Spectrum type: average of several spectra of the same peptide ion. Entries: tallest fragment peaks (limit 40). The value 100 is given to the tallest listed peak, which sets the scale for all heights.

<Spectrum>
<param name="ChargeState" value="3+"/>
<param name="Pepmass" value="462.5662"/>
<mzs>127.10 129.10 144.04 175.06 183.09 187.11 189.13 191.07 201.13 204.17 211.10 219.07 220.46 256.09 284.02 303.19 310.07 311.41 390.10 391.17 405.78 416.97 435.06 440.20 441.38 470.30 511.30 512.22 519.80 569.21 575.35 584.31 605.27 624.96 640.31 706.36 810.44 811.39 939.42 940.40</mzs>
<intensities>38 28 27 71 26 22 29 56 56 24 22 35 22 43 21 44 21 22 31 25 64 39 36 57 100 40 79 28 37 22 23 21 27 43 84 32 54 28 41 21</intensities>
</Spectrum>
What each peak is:
175.06: y1 +R
303.19: y2 +K
440.20: y3 +H
511.30: y4 +A
256.09: y4++
640.31: y5 +E
810.44: y7 +GL
405.78: y7++
939.42: y8 +E
470.30: y8++
519.80: y9++ +V
584.31: y10++ +E
390.10: y10+++
219.07: b2 +M(+15.99)A
575.35: y10-H2O++
191.07: a2
512.22: y4 isotope
811.39: y7 isotope
940.40: y8 isotope
Sequence: M(+15.99)AEVEGLEAHKR
Posterior probability: 99%
Mods: oxidation on M1; Formula: C57H96N18O20S; Calculated monoisotopic mass: 1384.6769 Da; Share of listed intensity explained: 56%; Cleavages seen: 9 of 11; Order not shown by the fragments: M1-A2, G6-L7

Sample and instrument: Source species: Zea mays. The data were collected using HCD fragmentation. Fragment tolerance: 0.5 m/z.